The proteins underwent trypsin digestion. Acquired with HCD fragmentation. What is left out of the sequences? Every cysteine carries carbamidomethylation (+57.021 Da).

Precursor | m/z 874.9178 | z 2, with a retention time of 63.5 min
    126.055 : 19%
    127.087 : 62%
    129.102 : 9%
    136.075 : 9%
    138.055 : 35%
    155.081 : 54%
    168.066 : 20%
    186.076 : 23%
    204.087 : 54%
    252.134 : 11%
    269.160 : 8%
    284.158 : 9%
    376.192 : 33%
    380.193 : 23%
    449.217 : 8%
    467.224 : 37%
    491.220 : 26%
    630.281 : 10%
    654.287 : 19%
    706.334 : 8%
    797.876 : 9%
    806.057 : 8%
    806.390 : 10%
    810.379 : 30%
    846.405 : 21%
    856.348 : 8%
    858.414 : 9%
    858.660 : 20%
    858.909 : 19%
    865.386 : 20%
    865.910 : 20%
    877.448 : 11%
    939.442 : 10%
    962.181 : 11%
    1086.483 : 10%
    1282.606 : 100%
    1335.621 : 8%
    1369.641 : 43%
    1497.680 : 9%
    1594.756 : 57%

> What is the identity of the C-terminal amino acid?
It is arginine (R).

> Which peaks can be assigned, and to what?
127.087 a2 | 136.075 Y immonium | 155.081 b2 | 252.134 b3 | 284.158 internal SPV | 376.192 y3 | 380.193 b4 | 449.217 b5-H2O | 467.224 b5 | 491.220 y4 | 654.287 y5 | 797.876 y14²⁺ | 810.379 y7 | 846.405 y15²⁺ | 865.910 p-H2O²⁺ | 1086.483 y9 | 1282.606 y11 | 1369.641 y12 | 1594.756 y14

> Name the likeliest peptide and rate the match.
GPPQSPVFEGVYN(deam)NSR (98%)

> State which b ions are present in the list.
b2, b3, b4 and b5.

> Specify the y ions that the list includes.
y3, y4, y5, y7, y9, y11, y12, y14 and y15.

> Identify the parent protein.
Ataxin-2-like protein (ATXN2L, Q8WWM7), residues 107 to 122.